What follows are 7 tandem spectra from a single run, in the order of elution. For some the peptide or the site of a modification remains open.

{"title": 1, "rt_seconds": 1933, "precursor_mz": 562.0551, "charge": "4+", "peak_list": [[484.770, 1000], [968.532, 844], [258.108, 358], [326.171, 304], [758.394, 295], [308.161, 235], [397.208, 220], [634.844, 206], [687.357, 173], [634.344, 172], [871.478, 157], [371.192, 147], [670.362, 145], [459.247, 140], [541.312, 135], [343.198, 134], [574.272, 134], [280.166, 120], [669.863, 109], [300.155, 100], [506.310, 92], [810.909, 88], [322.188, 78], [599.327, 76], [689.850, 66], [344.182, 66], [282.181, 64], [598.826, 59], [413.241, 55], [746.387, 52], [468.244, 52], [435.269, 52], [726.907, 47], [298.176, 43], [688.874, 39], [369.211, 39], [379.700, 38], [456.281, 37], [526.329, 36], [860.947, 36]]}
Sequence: VAEILVEN[+0.9840]GRPVEFGQALFR [85%]
PTMs: deamidation on N8 | Chemical formula: C102H161N27O30 | Precursor error: +0.5 ppm | Neutral mass: 2244.191 Da | Residues whose order the peaks leave open: V1-E3, G9-Q16, F19-R20
Labelled peaks:
* 322.188 = y2
* 435.269 = y3
* 506.310 = y4
* 688.874 = y12++
* 746.387 = y13++
* 810.909 = y14++
* 300.155 = b3
* 413.241 = b4
* 526.329 = b5

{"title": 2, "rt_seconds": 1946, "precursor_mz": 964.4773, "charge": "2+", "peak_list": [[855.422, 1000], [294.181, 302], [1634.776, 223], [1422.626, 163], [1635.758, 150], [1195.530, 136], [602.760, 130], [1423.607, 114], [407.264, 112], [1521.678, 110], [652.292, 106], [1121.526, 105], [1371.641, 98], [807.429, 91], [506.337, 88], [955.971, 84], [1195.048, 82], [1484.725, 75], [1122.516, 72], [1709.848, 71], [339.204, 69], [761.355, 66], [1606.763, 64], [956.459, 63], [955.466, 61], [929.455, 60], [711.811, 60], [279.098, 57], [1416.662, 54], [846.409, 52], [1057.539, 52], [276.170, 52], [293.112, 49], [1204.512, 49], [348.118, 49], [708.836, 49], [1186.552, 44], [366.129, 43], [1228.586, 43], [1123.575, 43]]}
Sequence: AFPQINAEIDGEDVIFK plus a sodium ion in place of a proton (+21.982 Da), site not determined [90%]
Neutral mass: 1926.940 Da
Labelled peaks:
* 294.181 = y2
* 407.264 = y3
* 506.337 = y4
* 807.429 = y7
* 1057.539 = y9
* 1186.552 = y10
* 1371.641 = y12
* 1484.725 = y13
* 1709.848 = y15
* 855.422 = y15++
* 1121.526 = b10
* 1422.626 = b13
* 1521.678 = b14
* 1634.776 = b15
* 276.170 = y2-H2O
* 846.409 = y15-H2O++
* 955.466 = parent-H2O++
* 955.971 = parent-NH3++
* 339.204 = internal PQI

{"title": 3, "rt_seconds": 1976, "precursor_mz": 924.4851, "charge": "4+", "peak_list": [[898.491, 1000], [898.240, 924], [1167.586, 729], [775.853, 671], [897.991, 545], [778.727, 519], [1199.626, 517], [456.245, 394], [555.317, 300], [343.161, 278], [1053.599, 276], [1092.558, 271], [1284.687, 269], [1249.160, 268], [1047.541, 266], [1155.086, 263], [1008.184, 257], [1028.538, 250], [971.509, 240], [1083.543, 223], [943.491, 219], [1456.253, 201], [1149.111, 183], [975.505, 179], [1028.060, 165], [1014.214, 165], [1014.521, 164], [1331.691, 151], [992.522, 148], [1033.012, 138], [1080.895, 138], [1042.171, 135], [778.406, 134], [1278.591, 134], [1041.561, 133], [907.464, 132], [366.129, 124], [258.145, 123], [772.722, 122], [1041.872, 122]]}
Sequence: AAAELVTQGGTQAVTLEAVAAHAGVTK[+226.0776]GGLQHHFK [30%]
Neutral mass: 3693.911 Da
Labelled peaks:
* 907.464 = y15++
* 992.522 = y17++
* 1092.558 = y19++
* 1149.111 = y20++
* 1199.626 = y21++
* 1249.160 = y22++
* 1284.687 = y23++
* 1456.253 = y27++
* 1047.541 = y29+++
* 343.161 = b4
* 456.245 = b5
* 555.317 = b6
* 1083.543 = y19-H2O++
* 258.145 = internal GVT

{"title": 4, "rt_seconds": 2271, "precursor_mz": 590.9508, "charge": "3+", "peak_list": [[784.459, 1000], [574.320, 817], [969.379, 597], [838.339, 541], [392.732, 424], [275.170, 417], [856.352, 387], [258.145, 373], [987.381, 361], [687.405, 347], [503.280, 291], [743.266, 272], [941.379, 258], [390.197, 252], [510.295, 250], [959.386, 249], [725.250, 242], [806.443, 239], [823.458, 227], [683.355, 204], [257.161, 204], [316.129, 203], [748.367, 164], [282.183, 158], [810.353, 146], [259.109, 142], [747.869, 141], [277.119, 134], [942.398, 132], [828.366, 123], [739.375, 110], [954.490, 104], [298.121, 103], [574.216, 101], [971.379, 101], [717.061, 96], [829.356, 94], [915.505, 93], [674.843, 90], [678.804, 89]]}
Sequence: EFEWELMPLALDQK with a sodium ion in place of a proton (+21.982 Da) (unlocalised) [90%]
Neutral mass: 1769.831 Da
Labelled peaks:
* 275.170 = y2
* 390.197 = y3
* 503.280 = y4
* 574.320 = y5
* 687.405 = y6
* 784.459 = y7
* 392.732 = y7++
* 915.505 = y8
* 683.355 = y11++
* 747.869 = y12++
* 277.119 = b2
* 743.266 = b5
* 856.352 = b6
* 987.381 = b7
* 257.161 = y2-H2O
* 258.145 = y2-NH3
* 674.843 = y11-NH3++
* 259.109 = b2-H2O
* 725.250 = b5-H2O
* 838.339 = b6-H2O
* 969.379 = b7-H2O
* 282.183 = internal PLA
* 298.121 = internal EW-H2O
* 316.129 = internal EW
* 510.295 = internal PLALD
* 748.367 = y12++ iso1

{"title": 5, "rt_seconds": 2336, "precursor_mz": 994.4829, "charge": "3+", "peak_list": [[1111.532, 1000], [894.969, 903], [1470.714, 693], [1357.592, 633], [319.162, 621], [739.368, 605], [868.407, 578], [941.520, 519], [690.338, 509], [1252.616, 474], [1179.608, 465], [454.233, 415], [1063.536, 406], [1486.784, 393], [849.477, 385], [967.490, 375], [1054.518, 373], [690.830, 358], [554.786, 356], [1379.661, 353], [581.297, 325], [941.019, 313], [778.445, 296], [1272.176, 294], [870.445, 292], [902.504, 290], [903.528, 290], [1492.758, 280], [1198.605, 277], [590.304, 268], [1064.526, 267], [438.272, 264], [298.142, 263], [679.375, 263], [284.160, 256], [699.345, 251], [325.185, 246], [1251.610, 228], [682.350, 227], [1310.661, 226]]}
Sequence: IHSVIEVASDGAMSIIDMGSVEGTYVN[+0.9840]GK via the M+1 peak [90%]
PTMs: deamidation on N27 | Chemical formula: C127H206N32O46S2 | Neutral mass: 2980.427 Da (M+1 peak) | Residues whose order the peaks leave open: I1-E6, S9-G11, D17-M18, Y25-V26, N27-K29
Labelled peaks:
* 319.162 = y3
* 581.297 = y5
* 682.350 = y6
* 739.368 = y7
* 868.407 = y8
* 967.490 = y9
* 1054.518 = y10
* 1111.532 = y11
* 1357.592 = y13
* 679.375 = b6
* 778.445 = b7
* 849.477 = b8
* 554.786 = b11++
* 1179.608 = b12
* 590.304 = b12++
* 1310.661 = b13
* 699.345 = b14++
* 1379.661 = b14-H2O
* 690.338 = b14-H2O++
* 1492.758 = b15-H2O

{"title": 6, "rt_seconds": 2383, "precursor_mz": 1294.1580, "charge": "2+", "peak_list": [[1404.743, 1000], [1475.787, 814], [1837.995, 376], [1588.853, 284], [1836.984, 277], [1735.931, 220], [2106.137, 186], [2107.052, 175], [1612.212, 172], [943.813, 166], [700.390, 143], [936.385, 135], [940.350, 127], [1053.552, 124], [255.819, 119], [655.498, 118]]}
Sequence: DYTTPTATFIAPEVTLDESLVFR via the M+1 peak [90%]
PTMs: none | Chemical formula: C118H180N26O39 | Protein match: Peptidase, M36 (Fungalysin) family (MXAN_3564, Q1D6G9) | Neutral mass: 2586.301 Da (M+1 peak) | Residues whose order the peaks leave open: D1-T4, P5-A7, P12-R23
Labelled peaks:
* 1404.743 = y12
* 1475.787 = y13
* 1588.853 = y14
* 1735.931 = y15
* 1836.984 = y16
* 2106.137 = y19
* 1053.552 = y19++
* 1837.995 = y16 iso1

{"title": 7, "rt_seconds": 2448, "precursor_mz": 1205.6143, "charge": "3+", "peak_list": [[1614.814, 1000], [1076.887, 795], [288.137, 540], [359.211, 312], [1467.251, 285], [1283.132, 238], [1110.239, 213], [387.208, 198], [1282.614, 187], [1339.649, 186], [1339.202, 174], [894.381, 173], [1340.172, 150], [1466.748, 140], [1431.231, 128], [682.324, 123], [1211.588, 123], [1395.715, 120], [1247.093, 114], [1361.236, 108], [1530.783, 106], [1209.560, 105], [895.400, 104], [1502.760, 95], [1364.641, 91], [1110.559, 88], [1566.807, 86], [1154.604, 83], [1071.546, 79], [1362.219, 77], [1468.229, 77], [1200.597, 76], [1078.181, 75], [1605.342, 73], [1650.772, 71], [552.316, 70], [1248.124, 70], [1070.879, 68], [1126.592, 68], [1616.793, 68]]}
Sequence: VGMVPAGAAALIAAGHTVLIETNAGVGSGIPDSEYQR with a sodium ion in place of a proton (+21.982 Da) (unlocalised) [40%]
Neutral mass: 3613.821 Da
Labelled peaks:
* 682.324 = y5
* 894.381 = y7
* 1364.641 = y13
* 1650.772 = y16
* 1211.588 = y23++
* 1247.093 = y24++
* 1282.614 = y25++
* 1395.715 = y27++
* 1431.231 = y28++
* 1466.748 = y29++
* 1530.783 = y31++
* 1614.814 = y33++
* 288.137 = b3
* 387.208 = b4
* 1154.604 = b25++
* 1361.236 = b30++
* 1467.251 = b32++
* 1566.807 = b34-NH3++
* 359.211 = a4

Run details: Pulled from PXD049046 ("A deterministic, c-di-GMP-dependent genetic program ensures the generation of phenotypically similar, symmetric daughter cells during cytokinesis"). Organism(s): Myxococcus xanthus. Recorded for this sample: material: cells; treatment: biotin 100 µM and cephalexin 35 µg/ml; time: 4 h; medium: 1% CTT liquid medium; extract: streptavidin enrichment of biotinylated proteins, on-bead tryptic digest. The proteins had been digested by trypsin. Instrument = Orbitrap Exploris 480; fragmentation = HCD.